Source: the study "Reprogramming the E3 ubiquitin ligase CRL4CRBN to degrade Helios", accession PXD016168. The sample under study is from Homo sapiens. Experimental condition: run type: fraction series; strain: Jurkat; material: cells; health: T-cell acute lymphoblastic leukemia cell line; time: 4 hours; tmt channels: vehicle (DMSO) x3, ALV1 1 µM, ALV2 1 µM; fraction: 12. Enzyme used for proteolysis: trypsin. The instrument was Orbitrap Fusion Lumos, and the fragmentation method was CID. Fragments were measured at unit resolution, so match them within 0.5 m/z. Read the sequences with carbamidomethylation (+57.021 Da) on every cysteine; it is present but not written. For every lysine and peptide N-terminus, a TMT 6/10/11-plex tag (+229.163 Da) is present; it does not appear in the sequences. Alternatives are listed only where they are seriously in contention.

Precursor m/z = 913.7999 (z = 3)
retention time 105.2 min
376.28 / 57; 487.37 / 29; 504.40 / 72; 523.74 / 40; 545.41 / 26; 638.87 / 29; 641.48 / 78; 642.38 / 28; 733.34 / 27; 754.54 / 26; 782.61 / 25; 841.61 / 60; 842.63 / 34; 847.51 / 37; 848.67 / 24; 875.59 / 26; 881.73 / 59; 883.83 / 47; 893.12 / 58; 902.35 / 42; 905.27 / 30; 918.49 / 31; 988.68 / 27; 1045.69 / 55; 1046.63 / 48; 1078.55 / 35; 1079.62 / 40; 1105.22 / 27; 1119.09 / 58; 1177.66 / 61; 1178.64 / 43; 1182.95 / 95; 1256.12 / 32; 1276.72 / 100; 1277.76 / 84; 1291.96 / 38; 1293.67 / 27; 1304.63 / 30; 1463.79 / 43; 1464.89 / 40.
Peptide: TLTSSQACVVCEEGFSLHQK [very high, 99%]
Modified residues: only the fixed ones
Formula: C111[13C]8H193N29[15N]2O38S2
Precursor error: +0.2 ppm
Explained intensity: 63%
Bond coverage: 13 of 19
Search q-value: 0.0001
From protein: Furin (FURIN, P09958)
Order not fixed by the main ion series: T1-T3, S4-Q6, C11-E13
What each peak is: 376.28 -> y(1), 487.37 -> y(2)-NH3, 504.40 -> y(2), 545.41 -> b(3), 638.87 -> b(10) 2+, 641.48 -> y(3), 642.38 -> y(3) isotope, 754.54 -> y(4), 841.61 -> y(5), 842.63 -> y(5) isotope, 847.51 -> b(6), 848.67 -> b(6) isotope, 918.49 -> b(7), 988.68 -> y(6), 1045.69 -> y(7), 1078.55 -> b(8), 1177.66 -> b(9), 1178.64 -> b(9) isotope, 1182.95 -> b(19) 2+, 1276.72 -> b(10), 1277.76 -> b(10) isotope, 1463.79 -> y(10), 1464.89 -> y(10) isotope